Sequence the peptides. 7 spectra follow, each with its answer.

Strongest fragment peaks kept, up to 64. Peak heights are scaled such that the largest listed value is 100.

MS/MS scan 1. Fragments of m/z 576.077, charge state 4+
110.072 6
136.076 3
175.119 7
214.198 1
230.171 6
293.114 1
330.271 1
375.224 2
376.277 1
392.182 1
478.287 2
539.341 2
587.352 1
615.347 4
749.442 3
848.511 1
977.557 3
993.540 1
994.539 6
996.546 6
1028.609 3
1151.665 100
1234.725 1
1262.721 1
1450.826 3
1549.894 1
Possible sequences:
* [TMT6plex]-TFHHVYSGK[TMT6plex]DLIAQAR - good, 90%
Fragment matches:
110.072	imm H
136.076	imm Y
175.119	y1
230.171	cleaved tag
478.287	b2
587.352	a3
615.347	b3
1450.826	y11
1549.894	y12

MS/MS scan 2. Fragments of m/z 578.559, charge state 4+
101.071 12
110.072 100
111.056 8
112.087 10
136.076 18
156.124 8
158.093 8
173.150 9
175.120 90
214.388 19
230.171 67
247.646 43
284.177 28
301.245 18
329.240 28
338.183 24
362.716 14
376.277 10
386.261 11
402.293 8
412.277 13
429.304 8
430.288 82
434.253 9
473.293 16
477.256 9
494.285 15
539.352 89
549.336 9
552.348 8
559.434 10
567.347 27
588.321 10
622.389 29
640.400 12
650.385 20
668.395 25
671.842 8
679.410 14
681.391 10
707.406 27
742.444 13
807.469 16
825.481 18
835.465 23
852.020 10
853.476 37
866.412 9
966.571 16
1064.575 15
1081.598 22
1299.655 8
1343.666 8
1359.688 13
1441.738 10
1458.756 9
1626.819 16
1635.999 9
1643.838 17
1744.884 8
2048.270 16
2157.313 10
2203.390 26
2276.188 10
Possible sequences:
* [TMT6plex]-VTHTGQVYDDK[TMT6plex]DYRR - firm, 99%
Fragment matches:
101.071	imm Q
110.072	imm H
112.087	imm R-NH3
136.076	imm Y
158.093	y1-NH3
175.120	y1
230.171	cleaved tag
247.646	y3(2+)
284.177	b3(2+)
301.245	a1
329.240	b1
402.293	a2
412.277	b2-H2O
430.288	b2
473.293	internal DK[TMT6plex]
477.256	y3-NH3
494.285	y3
539.352	a3
549.336	b3-H2O
567.347	b3
588.321	internal DDK[TMT6plex]
640.400	a4
650.385	b4-H2O
668.395	b4
707.406	b5-H2O
825.481	a6
835.465	b6-H2O
853.476	b6
966.571	y5
1064.575	y6-NH3
1081.598	y6
1359.688	y8
1441.738	y9-NH3
1458.756	y9
1626.819	y11-NH3
1643.838	y11
1744.884	y12

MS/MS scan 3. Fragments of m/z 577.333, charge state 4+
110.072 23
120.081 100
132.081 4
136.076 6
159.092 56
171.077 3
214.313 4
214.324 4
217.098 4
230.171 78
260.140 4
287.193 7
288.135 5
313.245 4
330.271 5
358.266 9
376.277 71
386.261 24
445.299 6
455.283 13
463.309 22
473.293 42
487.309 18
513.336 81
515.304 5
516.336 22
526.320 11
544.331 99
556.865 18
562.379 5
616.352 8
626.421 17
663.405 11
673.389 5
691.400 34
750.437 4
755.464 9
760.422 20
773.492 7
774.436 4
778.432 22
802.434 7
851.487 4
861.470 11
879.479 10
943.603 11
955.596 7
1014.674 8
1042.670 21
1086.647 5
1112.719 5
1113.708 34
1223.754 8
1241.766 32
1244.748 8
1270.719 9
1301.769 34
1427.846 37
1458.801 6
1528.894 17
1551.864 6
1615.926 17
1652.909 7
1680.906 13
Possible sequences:
* [TMT6plex]-GVSAFSTWEK[TMT6plex]ELHK[TMT6plex] - firm, 99%
Fragment matches:
110.072	imm H
120.081	imm F
159.092	imm W
230.171	cleaved tag
260.140	internal TW-CO
287.193	b1
288.135	internal TW
358.266	a2
376.277	y1
386.261	b2
445.299	a3
455.283	b3-H2O
473.293	b3
487.309	internal EK[TMT6plex]
513.336	y2
516.336	a4
526.320	b4-H2O
544.331	b4
556.865	y5(2+)
616.352	internal EK[TMT6plex]E
626.421	y3
663.405	a5
673.389	b5-H2O
691.400	b5
750.437	a6
755.464	y4
760.422	b6-H2O
774.436	internal TWEK[TMT6plex]
778.432	b6
802.434	internal WEK[TMT6plex]E
851.487	a7
861.470	b7-H2O
879.479	b7
1112.719	y5
1223.754	y6-H2O
1241.766	y6
1427.846	y7
1528.894	y8
1551.864	b10
1615.926	y9
1652.909	a11
1680.906	b11

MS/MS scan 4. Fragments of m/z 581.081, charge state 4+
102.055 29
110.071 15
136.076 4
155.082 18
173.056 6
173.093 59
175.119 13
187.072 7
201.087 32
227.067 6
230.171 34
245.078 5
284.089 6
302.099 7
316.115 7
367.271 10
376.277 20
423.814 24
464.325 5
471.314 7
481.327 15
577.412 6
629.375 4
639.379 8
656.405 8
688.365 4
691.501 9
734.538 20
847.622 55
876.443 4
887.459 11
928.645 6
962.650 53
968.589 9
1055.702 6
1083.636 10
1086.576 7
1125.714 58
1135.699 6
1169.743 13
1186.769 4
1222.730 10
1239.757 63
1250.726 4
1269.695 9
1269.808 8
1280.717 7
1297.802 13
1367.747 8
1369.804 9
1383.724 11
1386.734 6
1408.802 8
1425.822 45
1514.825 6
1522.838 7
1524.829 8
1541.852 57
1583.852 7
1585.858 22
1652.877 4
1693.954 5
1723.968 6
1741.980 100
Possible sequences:
* [TMT6plex]-LQVK[TMT6plex]QNQHEELQNVR - good, 90%
Fragment matches:
102.055	imm E
110.071	imm H
175.119	y1
230.171	cleaved tag
464.325	b4(2+)
471.314	b2
629.375	y5
887.459	y7
1055.702	b5
1169.743	b6
1269.808	a7
1297.802	b7

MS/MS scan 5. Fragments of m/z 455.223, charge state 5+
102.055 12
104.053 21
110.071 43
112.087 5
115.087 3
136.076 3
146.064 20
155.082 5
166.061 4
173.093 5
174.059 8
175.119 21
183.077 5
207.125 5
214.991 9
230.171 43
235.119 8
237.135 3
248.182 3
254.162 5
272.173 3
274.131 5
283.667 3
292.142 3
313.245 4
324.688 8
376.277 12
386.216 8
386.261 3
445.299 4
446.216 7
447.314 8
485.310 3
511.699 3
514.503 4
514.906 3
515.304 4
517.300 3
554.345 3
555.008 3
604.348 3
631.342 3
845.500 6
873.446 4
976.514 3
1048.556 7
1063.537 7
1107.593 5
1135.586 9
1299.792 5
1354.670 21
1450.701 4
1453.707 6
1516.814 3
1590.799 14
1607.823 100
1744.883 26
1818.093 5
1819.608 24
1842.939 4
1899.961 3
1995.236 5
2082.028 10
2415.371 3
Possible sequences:
* [Acetyl]-MEAGPHPRPGHC[Carbamidomethyl]C[Carbamidomethyl]K[TMT6plex]PGGR - good, 90%
Fragment matches:
102.055	imm E
104.053	imm M
110.071	imm H
112.087	imm R-NH3
146.064	a1
155.082	internal GP
174.059	b1
175.119	y1
207.125	internal PH-CO
230.171	cleaved tag
235.119	internal PH
254.162	internal PR
292.142	internal GPH
386.216	y4
1063.537	y7
1354.670	y10
1590.799	y12-NH3
1607.823	y12
1744.883	y13
2082.028	y17-NH3

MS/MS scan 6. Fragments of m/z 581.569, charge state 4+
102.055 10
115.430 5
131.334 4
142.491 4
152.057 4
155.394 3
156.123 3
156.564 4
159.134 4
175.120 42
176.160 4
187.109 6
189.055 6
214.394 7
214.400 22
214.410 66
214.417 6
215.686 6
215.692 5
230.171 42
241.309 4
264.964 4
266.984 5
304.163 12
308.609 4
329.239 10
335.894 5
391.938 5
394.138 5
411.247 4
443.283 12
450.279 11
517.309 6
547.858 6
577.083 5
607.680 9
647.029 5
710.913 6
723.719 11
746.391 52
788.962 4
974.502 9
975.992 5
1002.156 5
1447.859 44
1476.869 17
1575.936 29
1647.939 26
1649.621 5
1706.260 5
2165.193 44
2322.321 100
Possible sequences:
* [TMT6plex]-K[TMT6plex]QK[TMT6plex]EMDEAATAEER - good, 90%
Fragment matches:
102.055	imm E
175.120	y1
230.171	cleaved tag
304.163	y2
788.962	b7(2+)
1447.859	b6
1647.939	b8

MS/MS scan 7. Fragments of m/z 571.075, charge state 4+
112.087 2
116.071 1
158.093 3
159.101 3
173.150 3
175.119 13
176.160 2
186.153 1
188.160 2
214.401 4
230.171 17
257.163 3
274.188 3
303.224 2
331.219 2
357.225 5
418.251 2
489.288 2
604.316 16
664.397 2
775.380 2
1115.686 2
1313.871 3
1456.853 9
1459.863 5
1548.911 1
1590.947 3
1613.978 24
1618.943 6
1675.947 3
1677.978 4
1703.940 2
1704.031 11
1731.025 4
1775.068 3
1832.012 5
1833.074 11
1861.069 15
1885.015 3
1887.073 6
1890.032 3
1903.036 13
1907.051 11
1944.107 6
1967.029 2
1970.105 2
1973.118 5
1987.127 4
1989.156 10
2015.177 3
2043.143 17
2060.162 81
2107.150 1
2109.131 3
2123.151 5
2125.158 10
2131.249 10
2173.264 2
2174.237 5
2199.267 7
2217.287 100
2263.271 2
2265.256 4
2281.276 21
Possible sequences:
* [TMT6plex]-TSADGNEK[TMT6plex]K[TMT6plex]IEM[Oxidation]VR - good, 90%
Fragment matches:
112.087	imm R-NH3
158.093	y1-NH3
175.119	y1
230.171	cleaved tag
257.163	y2-NH3
274.188	y2
303.224	a1
331.219	b1
357.225	y3-CH4SO
418.251	b2
489.288	b3
604.316	b4
775.380	b6
1313.871	y7-CH4SO
1590.947	a9
1613.978	y10-CH4SO
1618.943	b9
1677.978	y10
1833.074	a11
1861.069	b11
1887.073	y13-CH4SO
1944.107	b12-CH4SO
2281.276	p

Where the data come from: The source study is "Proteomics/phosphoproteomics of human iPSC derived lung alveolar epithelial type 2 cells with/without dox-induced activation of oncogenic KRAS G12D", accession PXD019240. Sample: Homo sapiens. The protein sample was treated with trypsin for digestion. Which instrument? Q Exactive HF-X. Fragment m/z values are singly charged equivalents where a charge could be assigned, and as recorded otherwise.